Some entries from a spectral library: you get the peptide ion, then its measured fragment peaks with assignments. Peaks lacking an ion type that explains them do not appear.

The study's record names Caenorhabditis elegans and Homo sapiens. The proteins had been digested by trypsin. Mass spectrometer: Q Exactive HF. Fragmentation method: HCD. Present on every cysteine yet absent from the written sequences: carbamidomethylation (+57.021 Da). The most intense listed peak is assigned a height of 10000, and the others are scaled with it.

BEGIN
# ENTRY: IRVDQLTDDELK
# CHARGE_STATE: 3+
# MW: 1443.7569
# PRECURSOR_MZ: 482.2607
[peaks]
'147.11' '10000' "y1"
'129.10' '8501' "y1-H2O"
'612.35' '7676' "b5"
'484.29' '7504' "b4"
'130.09' '6684' "y1-NH3"
'720.34' '4065' "y6"
'260.20' '3867' "y2"
'101.07' '3097' "imm. Q"
'619.30' '3003' "y5"
'102.06' '2431' "imm. E"
'504.27' '1854' "y4"
'253.17' '1824' "b2-NH3"
'461.15' '1708' "TDDE internal"
'332.11' '1689' "TDD internal"
'360.10' '1629' "DDE internal"
'270.19' '1255' "b2"
'584.35' '1241' "a5"
'519.76' '1108' "b9-H2O²⁺"
END
Reliability: almost certain

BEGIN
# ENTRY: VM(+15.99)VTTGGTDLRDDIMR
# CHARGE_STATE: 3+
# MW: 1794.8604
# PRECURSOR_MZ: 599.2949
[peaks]
'775.39' '10000' "y14²⁺"
'725.85' '9159' "y13²⁺"
'459.75' '8738' "y7²⁺"
'247.11' '5359' "b2"
'183.11' '5304' "b2-CH4SO"
'175.12' '4124' "y1"
'675.33' '3995' "y12²⁺"
'419.24' '2773' "y3"
'624.81' '2148' "y11²⁺"
'219.12' '2006' "a2"
'816.91' '1608' "y15-CH4SO²⁺"
'534.27' '1289' "y4"
'766.38' '983' "y14-H2O²⁺"
'716.85' '974' "y13-H2O²⁺"
'346.18' '895' "b3"
'596.29' '856' "y10²⁺"
'848.90' '775' "y15²⁺"
END
Reliability: almost certain

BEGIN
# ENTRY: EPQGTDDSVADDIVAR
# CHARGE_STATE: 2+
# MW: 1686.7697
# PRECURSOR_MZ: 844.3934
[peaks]
'337.15' '10000' "b3-H2O"
'759.40' '8003' "y7"
'1333.62' '6191' "y13"
'1175.56' '5859' "y11"
'945.50' '4834' "y9"
'458.31' '4363' "y4"
'573.34' '4353' "y5"
'175.12' '4292' "y1"
'1060.53' '4263' "y10"
'209.09' '3650' "b2-H2O"
'858.47' '3154' "y8"
'495.22' '2705' "b5-H2O"
'345.22' '2686' "y3"
'246.16' '2593' "y2"
'688.36' '2366' "y6"
'1276.61' '1998' "y12"
'226.12' '1804' "PQ internal"
'199.11' '1608' "a2"
'722.34' '1428' "y14-H2O²⁺"
'1444.64' '1371' "y14-NH3"
'394.17' '1263' "b4-H2O"
'779.86' '1064' "y15²⁺"
'186.09' '966' "QG internal"
'355.16' '776' "b3"
'1461.68' '635' "y14"
END
Reliability: almost certain